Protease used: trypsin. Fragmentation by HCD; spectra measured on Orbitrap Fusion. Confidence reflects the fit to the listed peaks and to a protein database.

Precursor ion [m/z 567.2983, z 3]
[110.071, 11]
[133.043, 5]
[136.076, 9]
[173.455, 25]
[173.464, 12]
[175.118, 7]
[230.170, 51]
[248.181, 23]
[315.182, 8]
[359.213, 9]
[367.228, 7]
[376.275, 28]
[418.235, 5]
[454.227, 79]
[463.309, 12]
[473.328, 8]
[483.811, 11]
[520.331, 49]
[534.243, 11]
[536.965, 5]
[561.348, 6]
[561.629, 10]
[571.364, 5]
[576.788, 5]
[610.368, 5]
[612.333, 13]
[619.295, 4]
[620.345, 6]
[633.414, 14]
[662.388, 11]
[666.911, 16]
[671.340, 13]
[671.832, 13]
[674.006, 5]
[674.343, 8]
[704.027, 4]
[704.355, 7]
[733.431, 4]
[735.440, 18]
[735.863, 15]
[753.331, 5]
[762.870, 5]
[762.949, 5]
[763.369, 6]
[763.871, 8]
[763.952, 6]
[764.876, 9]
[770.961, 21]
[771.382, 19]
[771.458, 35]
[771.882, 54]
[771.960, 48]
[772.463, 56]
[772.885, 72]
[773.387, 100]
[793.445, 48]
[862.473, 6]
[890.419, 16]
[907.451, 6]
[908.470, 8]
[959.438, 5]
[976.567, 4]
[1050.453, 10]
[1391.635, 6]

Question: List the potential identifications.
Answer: [+229.1629]-ENRYDC[+57.0215]LGSK[+229.1629] (very strong, 99%)

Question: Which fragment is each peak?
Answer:
m/z 376.28: y(1)
m/z 463.31: y(2)
m/z 520.33: y(3)
m/z 633.41: y(4)
m/z 793.45: y(5)
m/z 908.47: y(6)
m/z 671.34: y(9)++
m/z 359.21: b(1)
m/z 315.18: b(3)++
m/z 907.45: b(5)
m/z 454.23: b(5)++
m/z 534.24: b(6)++
m/z 619.30: b(8)++
m/z 612.33: b(3)-NH3
m/z 890.42: b(5)-NH3
m/z 1050.45: b(6)-NH3
m/z 561.63: prec-NH3+++
m/z 133.04: C(cam) immonium
m/z 136.08: Y immonium
m/z 230.17: cleaved tag

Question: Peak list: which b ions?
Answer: b1, b3, b5, b6 and b8.

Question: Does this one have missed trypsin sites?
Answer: missed=1; after R3.

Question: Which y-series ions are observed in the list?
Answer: y1, y2, y3, y4, y5, y6 and y9.